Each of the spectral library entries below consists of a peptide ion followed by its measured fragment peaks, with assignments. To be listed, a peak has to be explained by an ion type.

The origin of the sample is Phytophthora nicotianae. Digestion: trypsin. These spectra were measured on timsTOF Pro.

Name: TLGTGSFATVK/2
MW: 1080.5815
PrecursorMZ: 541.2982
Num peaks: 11
347.227 1 y3
373.212 3 b4
425.227 3 y9-H2O^2
481.774 2 y10-H2O^2
565.334 3 y5
652.363 2 y6
709.391 12 y7
810.440 8 y8
849.450 9 y9-H2O
867.460 100 y9
980.540 3 y10
Est. probability: 99%